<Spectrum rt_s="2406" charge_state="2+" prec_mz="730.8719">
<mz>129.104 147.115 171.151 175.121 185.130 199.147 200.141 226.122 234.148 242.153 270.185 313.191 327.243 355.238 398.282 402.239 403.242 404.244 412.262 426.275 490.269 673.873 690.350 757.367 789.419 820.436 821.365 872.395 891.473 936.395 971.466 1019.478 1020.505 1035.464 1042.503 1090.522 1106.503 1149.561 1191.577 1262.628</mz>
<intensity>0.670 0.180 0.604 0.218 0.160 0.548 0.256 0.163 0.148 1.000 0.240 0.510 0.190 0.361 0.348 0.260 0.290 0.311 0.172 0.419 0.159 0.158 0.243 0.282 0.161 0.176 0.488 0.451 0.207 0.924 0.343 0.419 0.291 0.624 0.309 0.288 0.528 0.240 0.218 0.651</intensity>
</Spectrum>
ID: AGILAVDGGQM(ox)EGAR
Confidence in the match: good, 90%
Molecular formula: C59H101N19O22S; Calculated mass: 1459.7089 Da; Intensity explained: 46%; Protein match: Amino acid ABC transporter permease (KIJ07_01270, A0ABS7V121); Stretches of unproven order: A1-I3, G8-A14
Assigned peaks: 175.121 = y1; 242.153 = b3; 327.243 = a4; 355.238 = b4; 398.282 = a5; 426.275 = b5; 757.367 = y8-CH4SO; 821.365 = y8; 872.395 = y9-CH4SO; 936.395 = y9; 971.466 = y10-CH4SO; 1035.464 = y10; 1042.503 = y11-CH4SO; 1106.503 = y11
Likely interfering peptide: VVATANDVAESVER/2 at m/z 730.38, with 199.147 = b2; 270.185 = b3; 490.269 = y4; 690.350 = y6; 789.419 = y7

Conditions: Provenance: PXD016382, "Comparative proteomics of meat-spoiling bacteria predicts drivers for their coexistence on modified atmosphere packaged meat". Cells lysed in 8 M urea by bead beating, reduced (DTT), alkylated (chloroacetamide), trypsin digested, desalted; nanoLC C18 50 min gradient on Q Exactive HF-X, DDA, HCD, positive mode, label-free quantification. The sample: material: bacterial cells; medium: meat simulation medium; time: exponential growth phase. The digest was prepared with trypsin. Instrument = Q Exactive HF-X; fragmentation = HCD.